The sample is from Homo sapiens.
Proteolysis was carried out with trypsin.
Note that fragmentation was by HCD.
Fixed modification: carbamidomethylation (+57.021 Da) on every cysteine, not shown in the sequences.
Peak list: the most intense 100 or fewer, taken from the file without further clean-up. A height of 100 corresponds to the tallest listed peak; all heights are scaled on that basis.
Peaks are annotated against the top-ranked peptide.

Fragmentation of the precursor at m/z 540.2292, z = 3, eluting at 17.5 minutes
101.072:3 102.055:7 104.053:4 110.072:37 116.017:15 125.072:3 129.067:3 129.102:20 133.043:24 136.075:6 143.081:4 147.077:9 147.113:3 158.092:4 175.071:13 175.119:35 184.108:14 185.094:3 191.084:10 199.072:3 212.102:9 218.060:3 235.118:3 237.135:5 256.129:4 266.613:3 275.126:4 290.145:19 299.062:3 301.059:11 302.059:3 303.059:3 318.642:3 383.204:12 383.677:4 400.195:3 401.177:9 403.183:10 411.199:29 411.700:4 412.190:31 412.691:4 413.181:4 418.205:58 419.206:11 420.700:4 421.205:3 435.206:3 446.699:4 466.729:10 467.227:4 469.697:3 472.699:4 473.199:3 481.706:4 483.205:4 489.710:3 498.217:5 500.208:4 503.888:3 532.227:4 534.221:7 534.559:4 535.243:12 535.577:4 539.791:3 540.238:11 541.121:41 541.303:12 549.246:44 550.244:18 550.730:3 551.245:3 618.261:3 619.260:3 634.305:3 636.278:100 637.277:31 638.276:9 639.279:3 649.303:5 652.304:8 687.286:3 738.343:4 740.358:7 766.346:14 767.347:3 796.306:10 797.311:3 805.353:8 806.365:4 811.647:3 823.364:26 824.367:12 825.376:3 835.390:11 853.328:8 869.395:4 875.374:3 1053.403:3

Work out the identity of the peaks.
175.119: y1 +R, 290.145: y2 +D, 418.205: y3 +Q, 549.246: y4 +M, 275.126: y4^2, 636.278: y5 +S, 318.642: y5^2, 796.306: y6 +C, 853.328: y7 +G, 175.071: b2 +SS, 411.199: b4 +VH, 652.304: b7 +PSG, 766.346: b8 +N, 383.677: b8^2, 823.364: b9 +G, 412.190: b9^2, 158.092: y1-NH3, 400.195: y3-H2O, 401.177: y3-NH3, 266.613: y4-NH3^2, 618.261: y5-H2O, 256.129: b3-H2O, 805.353: b9-H2O, 403.183: b9-H2O^2, 1053.403: b11-NH3, 147.077: a2, 383.204: a4, 534.221: precursor-H2O^3, 185.094: int. PS, 218.060: int. GC, 235.118: int. HP, 237.135: int. VH, 413.181: int. PSGNG, 101.072: imm Q, 104.053: imm M, 110.072: imm H, 133.043: imm C(cam), 412.691: b9^2 iso1, 419.206: y3 iso1, 534.559: precursor-H2O^3 iso1, 550.244: y4 iso1, 551.245: y4 iso2, 637.277: y5 iso1, 638.276: y5 iso2, 639.279: y5 iso3, 767.347: b8 iso1, 797.311: y6 iso1, 824.367: b9 iso1, 825.376: b9 iso2

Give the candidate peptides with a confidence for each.
SSVHPSGNGCSMQDR
Conf.: 99%
Other contenders: none

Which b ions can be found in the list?
b2, b4, b7, b8 and b9.

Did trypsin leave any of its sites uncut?
The peptide contains none.

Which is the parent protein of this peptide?
NEDD4-binding protein 2-like 2 (N4BP2L2, Q92802), residues 345 to 359.

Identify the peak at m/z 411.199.
m/z 411.199, ion b4, the first 4 residues (SSVH), charge 1+.